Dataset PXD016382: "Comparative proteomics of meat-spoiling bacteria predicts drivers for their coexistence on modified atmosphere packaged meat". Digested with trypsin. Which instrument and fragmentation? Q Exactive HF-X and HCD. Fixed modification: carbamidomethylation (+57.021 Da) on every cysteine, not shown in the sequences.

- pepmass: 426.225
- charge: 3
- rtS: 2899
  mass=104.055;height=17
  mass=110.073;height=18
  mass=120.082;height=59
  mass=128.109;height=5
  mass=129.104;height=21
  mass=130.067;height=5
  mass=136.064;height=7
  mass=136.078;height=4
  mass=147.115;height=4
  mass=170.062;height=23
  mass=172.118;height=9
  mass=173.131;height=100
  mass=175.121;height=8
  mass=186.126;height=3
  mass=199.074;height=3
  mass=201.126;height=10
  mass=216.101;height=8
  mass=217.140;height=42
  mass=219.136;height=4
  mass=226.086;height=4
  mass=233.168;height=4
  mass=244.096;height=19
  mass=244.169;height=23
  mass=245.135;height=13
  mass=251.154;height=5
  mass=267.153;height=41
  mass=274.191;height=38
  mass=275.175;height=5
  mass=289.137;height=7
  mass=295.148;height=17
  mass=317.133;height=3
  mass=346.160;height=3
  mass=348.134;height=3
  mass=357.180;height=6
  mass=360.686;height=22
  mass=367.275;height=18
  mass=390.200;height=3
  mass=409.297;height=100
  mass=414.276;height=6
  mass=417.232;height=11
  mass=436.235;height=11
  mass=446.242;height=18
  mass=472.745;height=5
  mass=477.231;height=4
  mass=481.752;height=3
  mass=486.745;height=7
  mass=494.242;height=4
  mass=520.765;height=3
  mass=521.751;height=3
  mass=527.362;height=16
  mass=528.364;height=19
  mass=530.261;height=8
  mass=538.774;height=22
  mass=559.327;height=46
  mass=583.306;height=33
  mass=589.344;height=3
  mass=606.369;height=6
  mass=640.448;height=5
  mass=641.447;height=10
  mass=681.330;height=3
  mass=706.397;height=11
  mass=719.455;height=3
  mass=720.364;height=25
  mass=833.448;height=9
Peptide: SLNELHFFNR
Confidence: 99%
Other possibilities: none
Modified residues: none
Molecular formula: C58H85N17O16
Calculated mass: 1275.6360 Da
Intensity explained: 36%
Backbone bonds with an ion: 7 of 9
Protein match: GNAT family N-acetyltransferase (RAK27_01375, A0AAW9JYM9)
Taxon: Carnobacterium maltaromaticum
Residues whose order the peaks leave open: S1-L2, F8-N9
Annotated peaks:
mz,ion
110.073,immonium H
120.082,immonium F
173.131,a2
175.121,y1
201.126,b2
357.180,LNE internal
360.686,y5++
417.232,y6++
436.235,y3
472.745,y7-H2O++
481.752,y7++
494.242,NELH internal
530.261,y8-NH3++
538.774,y8++
583.306,y4
720.364,y5
833.448,y6